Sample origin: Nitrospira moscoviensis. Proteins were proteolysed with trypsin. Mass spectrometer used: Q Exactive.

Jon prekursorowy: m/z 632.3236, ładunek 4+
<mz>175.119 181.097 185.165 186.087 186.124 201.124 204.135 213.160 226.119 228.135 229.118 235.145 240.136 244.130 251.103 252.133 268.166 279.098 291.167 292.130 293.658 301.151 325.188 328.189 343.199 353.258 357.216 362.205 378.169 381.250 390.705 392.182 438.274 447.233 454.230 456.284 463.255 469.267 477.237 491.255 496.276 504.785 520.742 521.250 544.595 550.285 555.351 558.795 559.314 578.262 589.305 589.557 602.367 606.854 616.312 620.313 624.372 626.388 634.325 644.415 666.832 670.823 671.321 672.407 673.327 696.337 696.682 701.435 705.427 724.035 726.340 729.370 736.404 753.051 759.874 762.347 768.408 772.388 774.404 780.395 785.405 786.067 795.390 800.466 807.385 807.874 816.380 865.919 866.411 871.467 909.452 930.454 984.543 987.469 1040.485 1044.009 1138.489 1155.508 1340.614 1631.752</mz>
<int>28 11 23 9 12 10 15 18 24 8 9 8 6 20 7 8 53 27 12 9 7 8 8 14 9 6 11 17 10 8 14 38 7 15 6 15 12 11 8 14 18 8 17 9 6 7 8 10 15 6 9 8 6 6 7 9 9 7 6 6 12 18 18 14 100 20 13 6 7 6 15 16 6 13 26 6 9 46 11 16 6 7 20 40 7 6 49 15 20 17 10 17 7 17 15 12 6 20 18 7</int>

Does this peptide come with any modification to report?
No, none to report.

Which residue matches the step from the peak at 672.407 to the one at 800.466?
Difference 128.059, in line with glutamine (Q) (residue mass 128.059).

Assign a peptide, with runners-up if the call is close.
  RLTTSLQHAWTDQLEEGSAARR (prob. 0.90)

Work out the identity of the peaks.
y1 175.119 | b3²⁺ 186.124 | b4-NH3²⁺ 228.135 | b8²⁺ 469.267 | b9-NH3²⁺ 496.276 | b9²⁺ 504.785 | y10-NH3²⁺ 550.285 | y10²⁺ 558.795 | b10-NH3²⁺ 589.305 | y11²⁺ 616.312 | a6 644.415 | y12²⁺ 666.832 | b6 672.407 | y7-NH3 729.370 | y13²⁺ 759.874 | y14²⁺ 795.390 | b7 800.466

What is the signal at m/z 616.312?
m/z 616.312 represents y11²⁺, namely the last 11 residues (DQLEEGSAARR), charge 2+.

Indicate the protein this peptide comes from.
TPM domain-containing protein (NITMOv2_3680, A0A0K2GHH3), residues 233 to 254.

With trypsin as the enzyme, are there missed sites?
2 (after R1 and R21).

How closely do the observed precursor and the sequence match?
Calculation gives m/z 632.3257, hence an error of -3.2 ppm.